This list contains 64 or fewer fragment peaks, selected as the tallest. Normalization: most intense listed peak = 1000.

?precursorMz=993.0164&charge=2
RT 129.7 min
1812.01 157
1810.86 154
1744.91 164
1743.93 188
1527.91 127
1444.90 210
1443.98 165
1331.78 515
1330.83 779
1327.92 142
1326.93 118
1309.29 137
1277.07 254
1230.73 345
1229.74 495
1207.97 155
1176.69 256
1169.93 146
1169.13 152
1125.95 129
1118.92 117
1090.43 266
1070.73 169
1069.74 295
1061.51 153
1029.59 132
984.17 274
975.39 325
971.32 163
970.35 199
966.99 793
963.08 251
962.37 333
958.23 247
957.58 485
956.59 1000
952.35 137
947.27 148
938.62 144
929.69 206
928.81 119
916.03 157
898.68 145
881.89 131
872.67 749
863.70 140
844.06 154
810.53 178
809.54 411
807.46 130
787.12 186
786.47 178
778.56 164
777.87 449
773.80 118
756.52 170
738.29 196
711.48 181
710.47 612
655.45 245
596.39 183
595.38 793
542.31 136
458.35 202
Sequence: [Carbamidomethyl]-AIGDQLTC[Carbamidomethyl]IFVDHGLLR (prob. 70%)
Measured neutral mass: 1984.018 Da
Ions assigned:
1812.01 157 (b16 M+1)
1810.86 154 (b16)
1744.91 164 (y15 M+1)
1743.93 188 (y15)
1527.91 127 (b13)
1444.90 210 (?)
1443.98 165 (y12)
1331.78 515 (y11 M+1)
1330.83 779 (y11)
1327.92 142 (?)
1326.93 118 (?)
1309.29 137 (?)
1277.07 254 (?)
1230.73 345 (y10 M+1)
1229.74 495 (y10)
1207.97 155 (?)
1176.69 256 (b10)
1169.93 146 (?)
1169.13 152 (?)
1125.95 129 (?)
1118.92 117 (?)
1090.43 266 (?)
1070.73 169 (y9 M+1)
1069.74 295 (y9)
1061.51 153 (?)
1029.59 132 (b9)
984.17 274 (prec-H2O++)
975.39 325 (?)
971.32 163 (?)
970.35 199 (?)
966.99 793 (?)
963.08 251 (?)
962.37 333 (?)
958.23 247 (?)
957.58 485 (y8 M+1)
956.59 1000 (y8)
952.35 137 (?)
947.27 148 (?)
938.62 144 (y8-H2O)
929.69 206 (?)
928.81 119 (?)
916.03 157 (?)
898.68 145 (?)
881.89 131 (?)
872.67 749 (y15++)
863.70 140 (y15-H2O++)
844.06 154 (y14++)
810.53 178 (y7 M+1)
809.54 411 (y7)
807.46 130 (?)
787.12 186 (?)
786.47 178 (y13++)
778.56 164 (?)
777.87 449 (?)
773.80 118 (?)
756.52 170 (b7)
738.29 196 (?)
711.48 181 (y6 M+1)
710.47 612 (y6)
655.45 245 (b6)
596.39 183 (y5 M+1)
595.38 793 (y5)
542.31 136 (b5)
458.35 202 (y4)

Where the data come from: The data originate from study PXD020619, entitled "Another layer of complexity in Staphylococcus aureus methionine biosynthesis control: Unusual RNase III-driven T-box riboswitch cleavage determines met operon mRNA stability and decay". Derived from Staphylococcus aureus subsp. aureus str. Newman. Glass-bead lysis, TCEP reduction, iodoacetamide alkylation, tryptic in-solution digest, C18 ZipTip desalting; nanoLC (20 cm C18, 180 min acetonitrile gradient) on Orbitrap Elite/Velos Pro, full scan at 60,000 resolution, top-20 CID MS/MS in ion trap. The sample: strain: Newman; material: cells; medium: chemically defined medium without methionine; treatment: methionine addition after methionine deprivation; dose: 10 mM methionine; time: 60 min after methionine addition; method: Orbitrap Elite, label-free. Proteolytic enzyme: trypsin. Fragmentation was carried out by CID. Fragment tolerance: 0.5 m/z.